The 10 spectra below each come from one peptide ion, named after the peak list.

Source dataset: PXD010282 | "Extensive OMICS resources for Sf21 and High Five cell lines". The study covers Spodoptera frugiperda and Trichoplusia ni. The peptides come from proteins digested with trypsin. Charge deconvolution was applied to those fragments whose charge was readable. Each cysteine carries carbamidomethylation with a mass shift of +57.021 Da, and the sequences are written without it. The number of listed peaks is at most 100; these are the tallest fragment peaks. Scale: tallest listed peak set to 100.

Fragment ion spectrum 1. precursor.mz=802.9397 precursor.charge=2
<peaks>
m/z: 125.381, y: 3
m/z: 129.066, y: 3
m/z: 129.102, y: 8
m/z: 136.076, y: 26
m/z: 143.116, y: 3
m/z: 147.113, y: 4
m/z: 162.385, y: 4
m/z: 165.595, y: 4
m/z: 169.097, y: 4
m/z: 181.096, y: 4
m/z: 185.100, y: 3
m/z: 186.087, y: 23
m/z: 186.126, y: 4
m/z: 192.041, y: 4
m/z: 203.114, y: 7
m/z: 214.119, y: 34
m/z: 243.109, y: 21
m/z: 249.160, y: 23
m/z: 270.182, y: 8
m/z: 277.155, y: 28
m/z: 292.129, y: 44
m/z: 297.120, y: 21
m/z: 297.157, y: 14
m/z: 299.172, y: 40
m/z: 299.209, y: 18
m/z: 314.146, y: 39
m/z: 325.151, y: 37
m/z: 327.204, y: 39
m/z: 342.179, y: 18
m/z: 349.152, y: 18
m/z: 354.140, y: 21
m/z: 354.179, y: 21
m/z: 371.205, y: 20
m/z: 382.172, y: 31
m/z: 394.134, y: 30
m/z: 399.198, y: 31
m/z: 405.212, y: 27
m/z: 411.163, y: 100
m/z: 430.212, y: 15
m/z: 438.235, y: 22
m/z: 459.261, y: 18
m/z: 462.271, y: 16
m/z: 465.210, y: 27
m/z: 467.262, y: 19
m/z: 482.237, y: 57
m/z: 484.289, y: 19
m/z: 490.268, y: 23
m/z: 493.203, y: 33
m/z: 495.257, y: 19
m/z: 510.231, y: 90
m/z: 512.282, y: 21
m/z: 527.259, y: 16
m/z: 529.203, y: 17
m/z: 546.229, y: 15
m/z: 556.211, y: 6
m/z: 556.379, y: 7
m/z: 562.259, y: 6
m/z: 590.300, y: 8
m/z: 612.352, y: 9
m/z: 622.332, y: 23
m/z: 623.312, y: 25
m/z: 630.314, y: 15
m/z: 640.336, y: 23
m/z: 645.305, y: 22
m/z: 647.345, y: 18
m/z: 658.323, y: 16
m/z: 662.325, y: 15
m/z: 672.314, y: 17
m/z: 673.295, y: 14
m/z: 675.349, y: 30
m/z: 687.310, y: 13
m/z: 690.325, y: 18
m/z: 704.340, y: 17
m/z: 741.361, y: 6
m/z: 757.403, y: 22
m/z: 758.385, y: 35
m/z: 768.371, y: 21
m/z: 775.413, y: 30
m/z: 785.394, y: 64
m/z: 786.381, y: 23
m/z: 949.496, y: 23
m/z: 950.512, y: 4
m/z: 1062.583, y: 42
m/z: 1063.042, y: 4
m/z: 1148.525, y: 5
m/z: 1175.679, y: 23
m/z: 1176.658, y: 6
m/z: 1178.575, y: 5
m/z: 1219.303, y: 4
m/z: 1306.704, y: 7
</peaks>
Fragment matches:
- 147.113: y1 +K
- 556.379: y5
- 949.496: y8 +DYD
- 1062.583: y9 +L
- 1175.679: y10 +I
- 1306.704: y11 +M
- 299.172: b3 +LGQ
- 430.212: b4 +M
- 129.102: y1-H2O
- 143.116: a2
- 136.076: immonium Y
Interpretation: LGQMILDYDAPLKK, 0.90
Modified residues: none; Formula: C73H121N17O21S; Observed mass: 1603.865 Da

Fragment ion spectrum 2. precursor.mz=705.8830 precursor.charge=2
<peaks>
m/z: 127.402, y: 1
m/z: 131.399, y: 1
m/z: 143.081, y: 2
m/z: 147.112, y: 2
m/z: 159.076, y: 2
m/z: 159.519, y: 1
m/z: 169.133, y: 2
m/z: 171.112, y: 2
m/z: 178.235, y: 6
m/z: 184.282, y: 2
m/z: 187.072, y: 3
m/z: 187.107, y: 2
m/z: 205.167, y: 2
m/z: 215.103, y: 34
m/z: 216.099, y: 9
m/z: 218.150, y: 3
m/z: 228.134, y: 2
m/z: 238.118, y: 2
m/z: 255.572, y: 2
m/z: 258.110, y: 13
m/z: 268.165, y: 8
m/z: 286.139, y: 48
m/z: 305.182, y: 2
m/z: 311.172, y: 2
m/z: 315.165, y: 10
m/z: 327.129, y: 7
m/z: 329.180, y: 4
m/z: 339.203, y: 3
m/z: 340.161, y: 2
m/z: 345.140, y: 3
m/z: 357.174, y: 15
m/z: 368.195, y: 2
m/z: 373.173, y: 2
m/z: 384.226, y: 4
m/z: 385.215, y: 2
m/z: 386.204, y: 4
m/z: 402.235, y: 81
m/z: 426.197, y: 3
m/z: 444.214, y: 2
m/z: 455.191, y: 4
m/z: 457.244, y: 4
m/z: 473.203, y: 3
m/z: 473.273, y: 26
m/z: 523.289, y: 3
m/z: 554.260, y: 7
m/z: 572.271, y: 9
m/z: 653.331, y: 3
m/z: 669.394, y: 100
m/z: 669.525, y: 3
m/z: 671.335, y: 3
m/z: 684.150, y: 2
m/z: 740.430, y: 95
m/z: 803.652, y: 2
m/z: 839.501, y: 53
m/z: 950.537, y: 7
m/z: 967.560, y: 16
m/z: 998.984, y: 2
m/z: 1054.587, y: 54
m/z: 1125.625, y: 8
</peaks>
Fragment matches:
- 147.112: y1 +K
- 218.150: y2 +A
- 305.182: y3 +S
- 402.235: y4 +P
- 473.273: y5 +A
- 669.394: y7 +PV
- 740.430: y8 +A
- 839.501: y9 +V
- 967.560: y10 +Q
- 1054.587: y11 +S
- 1125.625: y12 +A
- 215.103: b2 +VD
- 286.139: b3 +A
- 357.174: b4 +A
- 444.214: b5 +S
- 572.271: b6 +Q
- 671.335: b7 +V
- 384.226: y4-H2O
- 950.537: y10-NH3
- 426.197: b5-H2O
- 554.260: b6-H2O
- 653.331: b7-H2O
- 187.107: a2
- 329.180: a4
- 143.081: int(AA)
- 159.076: int(AS)
- 171.112: int(VA)
- 187.072: int(DA)
- 216.099: int(SQ)
- 228.134: int(QV)
- 258.110: int(DAA)
- 268.165: int(VAP)
- 315.165: int(SQV)
- 339.203: int(APVA)
- 345.140: int(DAAS)
- 386.204: int(ASQV)
- 523.289: int(PVAPSA)
Interpretation: VDAASQVAPVAPSAK, 0.99
Modified residues: none; Formula: C61H103N17O21; Organism: Trichoplusia ni; Observed mass: 1409.751 Da

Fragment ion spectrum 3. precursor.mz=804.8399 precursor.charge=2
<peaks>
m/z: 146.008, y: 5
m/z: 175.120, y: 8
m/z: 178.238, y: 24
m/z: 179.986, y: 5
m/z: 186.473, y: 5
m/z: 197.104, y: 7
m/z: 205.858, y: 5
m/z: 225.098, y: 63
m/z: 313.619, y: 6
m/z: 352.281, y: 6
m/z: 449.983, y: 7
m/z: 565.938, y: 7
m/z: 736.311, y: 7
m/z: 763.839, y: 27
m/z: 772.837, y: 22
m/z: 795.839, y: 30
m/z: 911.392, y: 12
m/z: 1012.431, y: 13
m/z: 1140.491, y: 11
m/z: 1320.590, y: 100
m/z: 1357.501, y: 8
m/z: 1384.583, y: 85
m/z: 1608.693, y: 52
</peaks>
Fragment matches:
- 175.120: y1 +R
- 911.392: y8
- 1012.431: y9 +T
- 1140.491: y10 +Q
- 1384.583: y12 +PM[+15.9949]
- 736.311: y13²⁺ +S
- 225.098: b2 +HS
- 1320.590: y12-CH4SO
- 197.104: a2
- 772.837: precursor-CH4SO²⁺
- 795.839: precursor-H2O²⁺
Interpretation: HSPM[+15.9949]QTTSSSMNER, 0.90
Modified residues: oxidation on M4; Formula: C61H101N21O26S2; Organism: Trichoplusia ni; Observed mass: 1607.665 Da

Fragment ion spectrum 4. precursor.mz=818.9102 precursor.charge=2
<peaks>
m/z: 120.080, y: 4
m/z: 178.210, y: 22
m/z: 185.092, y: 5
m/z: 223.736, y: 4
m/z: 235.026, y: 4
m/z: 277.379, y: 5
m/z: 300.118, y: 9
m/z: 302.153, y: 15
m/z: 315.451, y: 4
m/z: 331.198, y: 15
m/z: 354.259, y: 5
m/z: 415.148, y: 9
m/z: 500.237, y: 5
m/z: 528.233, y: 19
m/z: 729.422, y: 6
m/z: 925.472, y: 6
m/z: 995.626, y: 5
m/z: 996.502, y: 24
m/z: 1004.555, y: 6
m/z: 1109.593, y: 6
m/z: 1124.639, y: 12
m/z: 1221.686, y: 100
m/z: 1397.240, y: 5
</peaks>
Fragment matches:
- 925.472: y8
- 996.502: y9 +A
- 1109.593: y10 +I
- 300.118: b3 +DPS
- 415.148: b4 +D
- 528.233: b5 +L
- 185.092: a2
- 500.237: a5
- 120.080: immonium F
Interpretation: DPSDLIAFSETVQSK, 0.90
Modified residues: none; Formula: C71H113N17O27; Organism: Trichoplusia ni; Observed mass: 1635.806 Da

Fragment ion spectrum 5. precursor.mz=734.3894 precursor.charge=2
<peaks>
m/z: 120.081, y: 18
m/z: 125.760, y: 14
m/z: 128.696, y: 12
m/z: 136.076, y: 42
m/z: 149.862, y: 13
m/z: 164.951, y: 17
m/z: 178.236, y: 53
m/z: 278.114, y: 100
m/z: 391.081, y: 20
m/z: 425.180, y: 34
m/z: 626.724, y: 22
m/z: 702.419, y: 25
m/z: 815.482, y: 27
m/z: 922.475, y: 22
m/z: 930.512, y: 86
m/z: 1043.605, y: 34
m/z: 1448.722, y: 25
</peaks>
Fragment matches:
- 815.482: y7
- 930.512: y8 +D
- 1043.605: y9 +I
- 278.114: b2 +YN
- 425.180: b3 +F
- 120.081: immonium F
- 136.076: immonium Y
Interpretation: YNFIDIAEELIK, 0.90
Modified residues: none; Formula: C69H106N14O21; Organism: Trichoplusia ni; Observed mass: 1466.764 Da

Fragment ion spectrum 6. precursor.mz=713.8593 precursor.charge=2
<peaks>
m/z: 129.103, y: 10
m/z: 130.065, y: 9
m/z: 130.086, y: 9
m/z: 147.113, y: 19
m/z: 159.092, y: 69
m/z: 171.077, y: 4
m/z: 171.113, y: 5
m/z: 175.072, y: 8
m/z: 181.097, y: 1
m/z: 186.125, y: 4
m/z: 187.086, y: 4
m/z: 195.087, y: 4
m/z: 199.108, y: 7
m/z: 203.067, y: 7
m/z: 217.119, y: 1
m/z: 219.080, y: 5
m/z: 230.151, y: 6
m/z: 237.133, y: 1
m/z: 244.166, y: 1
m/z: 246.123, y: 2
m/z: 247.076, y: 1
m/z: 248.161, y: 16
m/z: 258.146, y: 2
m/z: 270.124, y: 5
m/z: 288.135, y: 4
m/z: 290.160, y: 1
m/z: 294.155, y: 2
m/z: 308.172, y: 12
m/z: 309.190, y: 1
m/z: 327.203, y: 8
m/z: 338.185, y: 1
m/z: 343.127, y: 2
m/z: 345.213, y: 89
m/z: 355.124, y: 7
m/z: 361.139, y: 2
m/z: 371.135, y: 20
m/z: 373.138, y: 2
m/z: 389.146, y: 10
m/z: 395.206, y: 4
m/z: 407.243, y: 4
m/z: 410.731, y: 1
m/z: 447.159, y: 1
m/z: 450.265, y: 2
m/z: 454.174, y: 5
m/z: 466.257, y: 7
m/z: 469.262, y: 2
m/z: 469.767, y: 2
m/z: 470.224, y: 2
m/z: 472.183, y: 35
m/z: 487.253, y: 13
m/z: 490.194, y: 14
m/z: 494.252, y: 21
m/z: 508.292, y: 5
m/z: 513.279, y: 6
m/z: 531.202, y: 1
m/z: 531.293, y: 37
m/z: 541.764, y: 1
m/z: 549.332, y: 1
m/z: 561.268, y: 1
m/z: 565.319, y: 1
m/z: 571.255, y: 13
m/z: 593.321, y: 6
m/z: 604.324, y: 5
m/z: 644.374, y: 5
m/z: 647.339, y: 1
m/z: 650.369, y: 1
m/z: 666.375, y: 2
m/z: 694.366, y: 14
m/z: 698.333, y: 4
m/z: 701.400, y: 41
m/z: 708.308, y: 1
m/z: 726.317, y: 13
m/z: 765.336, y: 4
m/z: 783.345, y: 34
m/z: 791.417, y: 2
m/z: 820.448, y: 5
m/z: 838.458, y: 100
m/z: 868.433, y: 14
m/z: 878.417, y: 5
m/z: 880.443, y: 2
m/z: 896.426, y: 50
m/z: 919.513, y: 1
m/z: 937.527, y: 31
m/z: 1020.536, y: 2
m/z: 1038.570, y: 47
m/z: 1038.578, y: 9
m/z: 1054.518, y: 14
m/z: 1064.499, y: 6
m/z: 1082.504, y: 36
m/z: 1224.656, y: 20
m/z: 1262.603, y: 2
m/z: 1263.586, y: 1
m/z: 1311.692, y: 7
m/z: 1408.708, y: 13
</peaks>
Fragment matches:
- 147.113: y1 +K
- 248.161: y2 +T
- 345.213: y3 +P
- 531.293: y4 +W
- 644.374: y5 +I
- 701.400: y6 +G
- 838.458: y7 +H
- 937.527: y8 +V
- 469.262: y8²⁺
- 1038.570: y9 +T
- 1224.656: y10 +W
- 1311.692: y11 +S
- 203.067: b2 +DS
- 389.146: b3 +W
- 490.194: b4 +T
- 726.317: b6 +VH
- 783.345: b7 +G
- 896.426: b8 +I
- 1082.504: b9 +W
- 541.764: b9²⁺
- 129.103: y1-H2O
- 130.086: y1-NH3
- 230.151: y2-H2O
- 327.203: y3-H2O
- 513.279: y4-H2O
- 820.448: y7-H2O
- 410.731: y7-H2O²⁺
- 919.513: y8-H2O
- 604.324: y10-NH3²⁺
- 647.339: y11-H2O²⁺
- 371.135: b3-H2O
- 472.183: b4-H2O
- 571.255: b5-H2O
- 708.308: b6-H2O
- 765.336: b7-H2O
- 878.417: b8-H2O
- 1064.499: b9-H2O
- 1262.603: b11-H2O
- 175.072: a2
- 868.433: a8
- 1054.518: a9
- 171.113: int(GI)
- 181.097: int(PT-H2O)
- 195.087: int(HG)
- 199.108: int(PT)
- 237.133: int(VH)
- 270.124: int(WT-H2O)
- 288.135: int(WT)
- 294.155: int(VHG)
- 308.172: int(HGI)
- 338.185: int(TVH)
- 395.206: int(TVHG)
- 407.243: int(VHGI)
- 494.252: int(HGIW)
- 159.092: immonium W
- 469.767: y8²⁺+i
Interpretation: DSWTVHGIWPTK, 0.99
Modified residues: none; Formula: C67H95N17O18; Observed mass: 1425.704 Da

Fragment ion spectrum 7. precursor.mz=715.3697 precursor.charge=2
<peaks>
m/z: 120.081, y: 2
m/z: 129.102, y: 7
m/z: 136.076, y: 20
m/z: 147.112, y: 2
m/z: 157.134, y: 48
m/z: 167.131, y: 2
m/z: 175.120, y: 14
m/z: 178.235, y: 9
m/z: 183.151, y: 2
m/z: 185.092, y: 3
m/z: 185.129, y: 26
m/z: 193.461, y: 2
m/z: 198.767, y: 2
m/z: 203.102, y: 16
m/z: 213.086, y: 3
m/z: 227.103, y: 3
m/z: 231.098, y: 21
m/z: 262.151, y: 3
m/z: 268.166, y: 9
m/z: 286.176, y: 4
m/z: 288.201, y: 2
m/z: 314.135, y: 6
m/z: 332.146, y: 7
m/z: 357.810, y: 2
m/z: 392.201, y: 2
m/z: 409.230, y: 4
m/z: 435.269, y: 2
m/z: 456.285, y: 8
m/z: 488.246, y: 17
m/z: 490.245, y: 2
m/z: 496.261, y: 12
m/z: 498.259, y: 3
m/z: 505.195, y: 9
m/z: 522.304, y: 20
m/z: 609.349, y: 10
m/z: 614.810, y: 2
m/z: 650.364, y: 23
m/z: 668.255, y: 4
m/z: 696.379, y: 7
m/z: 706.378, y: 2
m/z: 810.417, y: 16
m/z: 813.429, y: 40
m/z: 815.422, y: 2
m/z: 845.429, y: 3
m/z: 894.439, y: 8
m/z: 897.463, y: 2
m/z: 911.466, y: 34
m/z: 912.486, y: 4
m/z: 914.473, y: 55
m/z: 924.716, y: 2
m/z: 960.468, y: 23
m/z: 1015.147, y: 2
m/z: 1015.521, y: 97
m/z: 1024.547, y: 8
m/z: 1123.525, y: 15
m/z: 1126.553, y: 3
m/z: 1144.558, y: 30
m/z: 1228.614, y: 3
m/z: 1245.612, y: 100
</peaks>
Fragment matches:
- 175.120: y1 +R
- 288.201: y2 +L
- 435.269: y3 +F
- 522.304: y4 +S
- 650.364: y5 +Q
- 813.429: y6 +Y
- 914.473: y7 +T
- 1015.521: y8 +T
- 1144.558: y9 +E
- 1245.612: y10 +T
- 185.129: b2 +AI
- 286.176: b3 +T
- 1126.553: y9-H2O
- 268.166: b3-H2O
- 498.259: b5-H2O
- 157.134: a2
- 185.092: int(TT-H2O)
- 203.102: int(TT)
- 213.086: int(TE-H2O)
- 231.098: int(TE)
- 314.135: int(TET-H2O)
- 332.146: int(TET)
- 120.081: immonium F
- 136.076: immonium Y
Interpretation: AITETTYQSFLR, 0.99
Modified residues: none; Formula: C64H100N16O21; Observed mass: 1428.725 Da

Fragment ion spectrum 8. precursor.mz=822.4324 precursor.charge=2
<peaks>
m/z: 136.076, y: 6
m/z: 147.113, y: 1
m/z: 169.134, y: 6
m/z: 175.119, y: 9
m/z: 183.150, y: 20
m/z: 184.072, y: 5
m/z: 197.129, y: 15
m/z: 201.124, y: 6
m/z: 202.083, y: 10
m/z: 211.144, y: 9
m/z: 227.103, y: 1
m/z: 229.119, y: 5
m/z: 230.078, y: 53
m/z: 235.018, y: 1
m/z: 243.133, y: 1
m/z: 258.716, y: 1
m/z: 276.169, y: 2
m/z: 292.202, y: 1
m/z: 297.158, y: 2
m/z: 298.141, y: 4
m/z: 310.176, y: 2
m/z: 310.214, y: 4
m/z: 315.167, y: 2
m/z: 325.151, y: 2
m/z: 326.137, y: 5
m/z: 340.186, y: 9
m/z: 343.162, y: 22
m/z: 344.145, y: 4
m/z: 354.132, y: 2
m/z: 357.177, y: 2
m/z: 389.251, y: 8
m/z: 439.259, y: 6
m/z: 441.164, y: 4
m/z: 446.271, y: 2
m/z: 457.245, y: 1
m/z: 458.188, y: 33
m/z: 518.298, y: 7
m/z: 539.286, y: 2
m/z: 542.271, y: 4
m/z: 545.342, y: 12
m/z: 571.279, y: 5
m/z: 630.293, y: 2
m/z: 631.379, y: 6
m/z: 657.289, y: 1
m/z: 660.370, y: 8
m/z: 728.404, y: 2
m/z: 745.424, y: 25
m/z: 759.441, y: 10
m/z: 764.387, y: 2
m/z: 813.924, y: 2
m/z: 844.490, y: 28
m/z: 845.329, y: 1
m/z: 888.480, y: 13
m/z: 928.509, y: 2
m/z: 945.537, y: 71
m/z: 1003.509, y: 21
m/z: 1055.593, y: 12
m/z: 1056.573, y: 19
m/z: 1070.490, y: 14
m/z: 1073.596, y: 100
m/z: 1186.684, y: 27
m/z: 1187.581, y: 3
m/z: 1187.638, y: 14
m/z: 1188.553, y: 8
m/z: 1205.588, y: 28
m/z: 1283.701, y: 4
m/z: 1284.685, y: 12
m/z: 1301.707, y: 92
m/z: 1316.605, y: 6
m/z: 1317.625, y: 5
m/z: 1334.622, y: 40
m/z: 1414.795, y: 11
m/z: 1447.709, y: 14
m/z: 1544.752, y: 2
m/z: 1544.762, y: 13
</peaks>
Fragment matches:
- 175.119: y1 +R
- 276.169: y2 +T
- 389.251: y3 +L
- 518.298: y4 +E
- 631.379: y5 +L
- 745.424: y6 +N
- 844.490: y7 +V
- 945.537: y8 +T
- 1073.596: y9 +Q
- 1186.684: y10 +I
- 1301.707: y11 +D
- 1414.795: y12 +I
- 230.078: b2 +ND
- 343.162: b3 +I
- 458.188: b4 +D
- 571.279: b5 +I
- 928.509: y8-NH3
- 1055.593: y9-H2O
- 1056.573: y9-NH3
- 1283.701: y11-H2O
- 1284.685: y11-NH3
- 325.151: b3-H2O
- 326.137: b3-NH3
- 441.164: b4-NH3
- 202.083: a2
- 315.167: a3
- 813.924: precursor-NH3²⁺
- 201.124: int(TV)
- 229.119: int(DI)
- 243.133: int(LE)
- 344.145: int(DID)
- 357.177: int(DIQ)
Interpretation: NDIDIQTVNLELTR, 0.99
Modified residues: none; Formula: C69H118N20O26; Organism: Trichoplusia ni; Observed mass: 1642.850 Da

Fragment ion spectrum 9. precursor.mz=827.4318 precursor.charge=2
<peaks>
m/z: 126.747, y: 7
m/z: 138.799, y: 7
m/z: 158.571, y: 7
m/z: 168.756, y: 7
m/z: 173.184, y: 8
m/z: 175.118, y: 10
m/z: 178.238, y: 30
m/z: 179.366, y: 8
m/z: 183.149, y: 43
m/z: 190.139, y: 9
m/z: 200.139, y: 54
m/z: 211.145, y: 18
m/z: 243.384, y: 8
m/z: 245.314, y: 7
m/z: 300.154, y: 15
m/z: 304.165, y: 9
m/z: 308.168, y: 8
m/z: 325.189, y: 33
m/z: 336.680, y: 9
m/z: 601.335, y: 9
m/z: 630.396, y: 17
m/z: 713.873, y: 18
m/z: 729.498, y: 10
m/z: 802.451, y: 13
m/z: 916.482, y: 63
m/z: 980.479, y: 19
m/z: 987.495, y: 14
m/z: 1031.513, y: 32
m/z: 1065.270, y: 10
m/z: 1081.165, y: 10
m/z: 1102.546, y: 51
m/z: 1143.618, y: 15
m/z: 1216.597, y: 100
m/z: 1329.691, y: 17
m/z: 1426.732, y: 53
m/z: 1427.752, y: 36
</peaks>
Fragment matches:
- 175.118: y1 +R
- 630.396: y5
- 802.451: y7 +GD
- 916.482: y8 +N
- 1031.513: y9 +D
- 1102.546: y10 +A
- 1216.597: y11 +N
- 1329.691: y12 +L
- 1426.732: y13 +P
- 713.873: y13²⁺
- 325.189: b3 +NLP
- 200.139: a2
- 183.149: int(LP-CO)
- 211.145: int(LP)
Interpretation: NLPLNADNGDTQLLR, 0.99
Modified residues: none; Formula: C69H116N22O25; Organism: Trichoplusia ni; Observed mass: 1652.849 Da

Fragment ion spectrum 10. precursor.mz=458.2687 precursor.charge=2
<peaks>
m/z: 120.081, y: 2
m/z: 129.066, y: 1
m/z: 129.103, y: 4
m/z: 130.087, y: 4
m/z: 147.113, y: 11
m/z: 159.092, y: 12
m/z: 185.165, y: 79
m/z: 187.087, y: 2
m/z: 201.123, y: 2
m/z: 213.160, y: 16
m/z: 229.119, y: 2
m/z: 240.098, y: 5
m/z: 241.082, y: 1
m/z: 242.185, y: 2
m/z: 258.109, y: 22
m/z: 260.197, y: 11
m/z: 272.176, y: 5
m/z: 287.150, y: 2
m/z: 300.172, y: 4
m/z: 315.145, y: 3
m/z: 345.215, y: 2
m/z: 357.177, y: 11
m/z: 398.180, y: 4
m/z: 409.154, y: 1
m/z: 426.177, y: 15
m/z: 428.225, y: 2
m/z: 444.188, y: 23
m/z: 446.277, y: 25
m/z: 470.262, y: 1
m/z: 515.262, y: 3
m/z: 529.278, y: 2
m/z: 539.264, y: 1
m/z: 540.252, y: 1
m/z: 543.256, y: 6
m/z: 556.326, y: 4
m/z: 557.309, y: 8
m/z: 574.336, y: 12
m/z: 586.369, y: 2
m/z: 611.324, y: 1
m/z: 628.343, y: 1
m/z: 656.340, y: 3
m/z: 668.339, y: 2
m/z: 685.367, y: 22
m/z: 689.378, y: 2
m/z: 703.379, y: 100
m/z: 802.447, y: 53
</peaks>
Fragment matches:
- 147.113: y1 +K
- 260.197: y2 +L
- 446.277: y3 +W
- 574.336: y4 +Q
- 703.379: y5 +E
- 802.447: y6 +V
- 213.160: b2 +LV
- 470.262: b4 +EQ
- 656.340: b5 +W
- 129.103: y1-H2O
- 130.087: y1-NH3
- 242.185: y2-H2O
- 556.326: y4-H2O
- 557.309: y4-NH3
- 685.367: y5-H2O
- 185.165: a2
- 628.343: a5
- 201.123: int(VE-CO)
- 229.119: int(VE)
- 240.098: int(EQ-H2O)
- 258.109: int(EQ)
- 272.176: int(WL-CO)
- 287.150: int(QW-CO)
- 300.172: int(WL)
- 315.145: int(QW)
- 357.177: int(VEQ)
- 426.177: int(EQW-H2O)
- 444.188: int(EQW)
- 543.256: int(VEQW)
- 159.092: immonium W
Interpretation: LVEQWLK, 0.85; IVEQWIK, 0.10
I/L variants: identical fragment masses.
Modified residues: none; Formula: C44H70N10O11; Observed mass: 914.523 Da